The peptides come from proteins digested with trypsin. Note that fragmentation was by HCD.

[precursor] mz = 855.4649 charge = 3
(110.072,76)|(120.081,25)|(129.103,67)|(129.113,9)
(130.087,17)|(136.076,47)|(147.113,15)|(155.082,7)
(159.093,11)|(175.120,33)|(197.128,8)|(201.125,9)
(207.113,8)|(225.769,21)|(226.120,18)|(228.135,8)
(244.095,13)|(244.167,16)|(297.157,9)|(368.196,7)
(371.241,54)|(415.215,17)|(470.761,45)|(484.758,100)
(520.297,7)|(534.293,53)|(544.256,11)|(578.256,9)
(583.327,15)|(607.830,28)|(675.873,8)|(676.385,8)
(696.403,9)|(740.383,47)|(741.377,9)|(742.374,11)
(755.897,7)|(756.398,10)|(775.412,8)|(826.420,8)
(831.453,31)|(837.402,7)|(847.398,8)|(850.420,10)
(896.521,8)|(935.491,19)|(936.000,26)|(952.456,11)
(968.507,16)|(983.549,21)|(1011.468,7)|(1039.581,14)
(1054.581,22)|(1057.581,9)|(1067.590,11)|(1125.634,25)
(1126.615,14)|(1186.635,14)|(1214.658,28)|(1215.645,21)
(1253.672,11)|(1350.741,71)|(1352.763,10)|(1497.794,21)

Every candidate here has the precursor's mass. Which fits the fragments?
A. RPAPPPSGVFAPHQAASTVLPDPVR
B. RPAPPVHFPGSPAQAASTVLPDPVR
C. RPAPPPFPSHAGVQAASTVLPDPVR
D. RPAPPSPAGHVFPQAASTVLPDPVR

D; RPAPPSPAGHVFPQAASTVLPDPVR. Per candidate, the matched b and y ions number 10 for A, 10 for B, 11 for C and 20 for D.

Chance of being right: 99%
Annotation:
110.07: Imm-H
120.08: Imm-F
129.11: a(1)
175.12: y(1)
197.13: PV internal
201.13: TV internal
226.12: PQ internal
297.16: PQA internal
368.20: PQAA internal
371.24: y(3)
484.76: b(10)^2
534.29: b(11)^2
583.33: y(5)
607.83: b(12)^2
675.87: y(13)^2
696.40: y(6)
755.90: b(15)^2
756.40: b(15)^2 isotope
826.42: b(17)-17^2
831.45: b(9)
896.52: y(8)
968.51: b(10)
983.55: y(9)
1039.58: a(11)
1054.58: y(10)
1067.59: b(11)
1125.63: y(11)
1186.64: b(24)-18^2
1214.66: b(12)
1253.67: y(12)
1350.74: y(13)
1497.79: y(14)